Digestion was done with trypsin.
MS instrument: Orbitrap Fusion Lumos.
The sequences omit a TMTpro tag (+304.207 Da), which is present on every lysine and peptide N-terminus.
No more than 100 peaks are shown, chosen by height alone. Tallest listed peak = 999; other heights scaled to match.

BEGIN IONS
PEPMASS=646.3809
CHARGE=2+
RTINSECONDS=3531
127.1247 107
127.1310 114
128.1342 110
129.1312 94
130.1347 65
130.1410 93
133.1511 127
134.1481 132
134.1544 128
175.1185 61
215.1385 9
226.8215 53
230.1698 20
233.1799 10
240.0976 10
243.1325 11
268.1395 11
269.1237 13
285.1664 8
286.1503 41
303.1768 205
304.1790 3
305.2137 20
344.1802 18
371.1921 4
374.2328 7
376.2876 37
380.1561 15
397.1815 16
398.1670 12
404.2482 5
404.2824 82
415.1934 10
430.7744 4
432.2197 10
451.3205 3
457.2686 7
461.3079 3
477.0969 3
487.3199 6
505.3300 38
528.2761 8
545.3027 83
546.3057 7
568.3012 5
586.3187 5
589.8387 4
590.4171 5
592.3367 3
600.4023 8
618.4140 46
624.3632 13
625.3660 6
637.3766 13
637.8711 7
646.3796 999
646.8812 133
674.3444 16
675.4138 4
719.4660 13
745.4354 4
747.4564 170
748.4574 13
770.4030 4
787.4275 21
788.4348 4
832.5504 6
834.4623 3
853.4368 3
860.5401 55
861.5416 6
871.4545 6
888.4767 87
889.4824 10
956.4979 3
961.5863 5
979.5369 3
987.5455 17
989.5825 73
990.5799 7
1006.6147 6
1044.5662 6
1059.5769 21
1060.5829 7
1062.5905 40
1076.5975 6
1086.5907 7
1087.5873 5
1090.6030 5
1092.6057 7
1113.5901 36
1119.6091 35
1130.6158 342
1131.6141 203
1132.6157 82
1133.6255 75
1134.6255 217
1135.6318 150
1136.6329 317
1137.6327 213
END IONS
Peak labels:
  175.1185 y1 +R
  303.1768 y2 +Q
  432.2197 y3 +E
  545.3027 y4 +I
  674.3444 y5 +E
  787.4275 y6 +L
  888.4767 y7 +T
  404.2824 b1 +V
  505.3300 b2 +T
  618.4140 b3 +L
  747.4564 b4 +E
  860.5401 b5 +I
  989.5825 b6 +E
  285.1664 y2-H2O
  286.1503 y2-NH3
  415.1934 y3-NH3
  528.2761 y4-NH3
  770.4030 y6-NH3
  871.4545 y7-NH3
  487.3199 b2-H2O
  600.4023 b3-H2O
  376.2876 a1
  590.4171 a3
  719.4660 a4
  832.5504 a5
  961.5863 a6
  637.3766 p-H2O++
  646.3796 p++
  215.1385 int TL
  243.1325 int LE
  344.1802 int TLE
  371.1921 int IEQ
  457.2686 int TLEI
  305.2137 whole tag
  127.1247 tag reporter
  127.1310 tag reporter
  128.1342 tag reporter
  129.1312 tag reporter
  130.1347 tag reporter
  130.1410 tag reporter
  133.1511 tag reporter
  134.1481 tag reporter
  134.1544 tag reporter
  304.1790 y2 iso1
  546.3057 y4 iso1
  646.8812 p++ iso1
  748.4574 b4 iso1
  788.4348 y6 iso1
  861.5416 b5 iso1
  889.4824 y7 iso1
  990.5799 b6 iso1
Assignment: VTLEIEQR
Confidence: 0.99
Lower-ranked matches: nothing close
Calculated monoisotopic mass: 1290.7468 Da
Precursor error: +0.3 ppm
Backbone bonds with an ion: 7 of 7
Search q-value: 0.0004
Observed mass: 1290.747 Da
Stretches of unproven order: none